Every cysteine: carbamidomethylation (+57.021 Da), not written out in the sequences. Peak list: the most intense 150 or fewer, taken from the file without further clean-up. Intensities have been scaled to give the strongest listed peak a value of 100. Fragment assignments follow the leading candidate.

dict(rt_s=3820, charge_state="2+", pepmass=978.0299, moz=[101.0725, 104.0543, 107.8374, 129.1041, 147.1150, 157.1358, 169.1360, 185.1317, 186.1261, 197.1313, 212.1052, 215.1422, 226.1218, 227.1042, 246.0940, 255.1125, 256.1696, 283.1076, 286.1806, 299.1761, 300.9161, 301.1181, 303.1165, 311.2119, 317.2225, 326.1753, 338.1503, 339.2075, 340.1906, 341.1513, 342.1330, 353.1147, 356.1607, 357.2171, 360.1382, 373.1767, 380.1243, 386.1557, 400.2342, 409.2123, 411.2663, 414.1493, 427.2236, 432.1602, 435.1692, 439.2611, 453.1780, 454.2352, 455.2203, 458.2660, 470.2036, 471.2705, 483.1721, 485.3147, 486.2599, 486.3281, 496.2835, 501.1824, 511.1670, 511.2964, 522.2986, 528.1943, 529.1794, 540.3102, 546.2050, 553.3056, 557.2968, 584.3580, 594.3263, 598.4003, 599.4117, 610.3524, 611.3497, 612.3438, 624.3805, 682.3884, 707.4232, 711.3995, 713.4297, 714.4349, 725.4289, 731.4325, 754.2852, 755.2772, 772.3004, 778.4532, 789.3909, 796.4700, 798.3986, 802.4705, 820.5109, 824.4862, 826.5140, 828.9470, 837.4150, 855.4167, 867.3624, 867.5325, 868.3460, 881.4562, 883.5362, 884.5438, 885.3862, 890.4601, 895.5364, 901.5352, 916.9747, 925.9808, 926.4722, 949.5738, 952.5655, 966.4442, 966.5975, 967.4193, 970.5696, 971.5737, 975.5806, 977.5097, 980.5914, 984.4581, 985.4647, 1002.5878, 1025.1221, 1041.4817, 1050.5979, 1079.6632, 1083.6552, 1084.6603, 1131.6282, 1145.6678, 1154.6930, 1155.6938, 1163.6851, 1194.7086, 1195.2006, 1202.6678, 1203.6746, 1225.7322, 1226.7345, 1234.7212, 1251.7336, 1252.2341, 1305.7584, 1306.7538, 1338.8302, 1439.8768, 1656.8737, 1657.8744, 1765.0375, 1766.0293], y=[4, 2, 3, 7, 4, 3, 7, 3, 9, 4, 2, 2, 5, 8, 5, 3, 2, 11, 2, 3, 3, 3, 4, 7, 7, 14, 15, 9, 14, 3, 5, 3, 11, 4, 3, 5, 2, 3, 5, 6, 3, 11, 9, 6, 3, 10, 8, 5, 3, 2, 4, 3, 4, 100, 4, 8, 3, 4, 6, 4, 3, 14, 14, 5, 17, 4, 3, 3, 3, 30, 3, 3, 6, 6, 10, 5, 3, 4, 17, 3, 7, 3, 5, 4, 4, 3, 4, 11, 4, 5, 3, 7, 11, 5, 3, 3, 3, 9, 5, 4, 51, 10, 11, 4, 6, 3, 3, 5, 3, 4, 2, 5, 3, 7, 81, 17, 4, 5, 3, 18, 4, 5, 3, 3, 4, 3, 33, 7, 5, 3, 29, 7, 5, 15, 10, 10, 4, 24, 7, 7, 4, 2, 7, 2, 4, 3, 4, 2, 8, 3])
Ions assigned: 101.0725 [imm. Q], 299.1761 [b3], 400.2342 [y4], 471.2705 [y5], 584.3580 [y6], 731.4325 [y7], 802.4705 [y8], 828.9470 [y16++], 901.5352 [y9], 1002.5878 [y10], 1131.6282 [y11], 1202.6678 [y12], 1203.6746 [y12 isotope], 1656.8737 [y16], 1657.8744 [y16 isotope]
Leading candidate: LGQPEDIAETVAFLAGPAR 90%
Molecular formula: C87H139N23O28
Mass error: +15.0 ppm
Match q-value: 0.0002
Measured neutral mass: 1954.045 Da
Order not shown by the fragments: L1-Q3, P4-I7, G16-R19

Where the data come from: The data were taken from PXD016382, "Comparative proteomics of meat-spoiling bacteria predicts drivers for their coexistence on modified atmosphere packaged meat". Conditions of this sample: material: bacterial cells; medium: meat simulation medium; time: exponential growth phase. The digest was prepared with trypsin. Measured on Q Exactive HF-X (HCD).